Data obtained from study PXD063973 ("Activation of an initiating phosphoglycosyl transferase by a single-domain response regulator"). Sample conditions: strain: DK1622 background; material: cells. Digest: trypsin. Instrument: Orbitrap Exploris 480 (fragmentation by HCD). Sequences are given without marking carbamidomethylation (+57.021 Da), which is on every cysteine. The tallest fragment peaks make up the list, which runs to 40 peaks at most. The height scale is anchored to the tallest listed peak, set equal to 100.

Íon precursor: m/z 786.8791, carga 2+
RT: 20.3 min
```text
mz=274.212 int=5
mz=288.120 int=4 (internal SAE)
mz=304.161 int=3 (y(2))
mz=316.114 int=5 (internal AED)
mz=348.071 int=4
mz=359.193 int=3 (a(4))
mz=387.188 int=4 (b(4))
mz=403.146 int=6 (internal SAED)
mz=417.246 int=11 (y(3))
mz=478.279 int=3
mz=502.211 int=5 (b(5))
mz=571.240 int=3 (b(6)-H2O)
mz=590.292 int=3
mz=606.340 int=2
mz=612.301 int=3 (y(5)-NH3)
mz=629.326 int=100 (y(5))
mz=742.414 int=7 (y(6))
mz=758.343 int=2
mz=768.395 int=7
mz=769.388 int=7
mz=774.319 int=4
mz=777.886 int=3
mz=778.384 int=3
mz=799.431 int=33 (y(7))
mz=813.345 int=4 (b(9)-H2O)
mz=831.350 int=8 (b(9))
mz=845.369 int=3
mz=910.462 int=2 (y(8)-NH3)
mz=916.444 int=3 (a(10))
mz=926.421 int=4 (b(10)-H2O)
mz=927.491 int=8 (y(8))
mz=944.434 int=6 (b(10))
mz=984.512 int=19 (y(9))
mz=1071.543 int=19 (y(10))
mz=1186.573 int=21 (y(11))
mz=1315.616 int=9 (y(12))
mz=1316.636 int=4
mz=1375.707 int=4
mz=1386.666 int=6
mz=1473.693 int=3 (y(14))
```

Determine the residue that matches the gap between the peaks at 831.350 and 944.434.
Difference 113.084, in line with leucine or isoleucine (L/I) (residue mass 113.084).

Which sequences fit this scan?
VSAEDSGQGIPDLER, 99%

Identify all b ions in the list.
b4, b5, b9 and b10.

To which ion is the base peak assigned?
m/z 629.326 is assigned as y(5), that is, the last 5 residues (PDLER), charge 1+.

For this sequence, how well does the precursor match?
Calculated m/z 786.8786 implies an error of +0.6 ppm.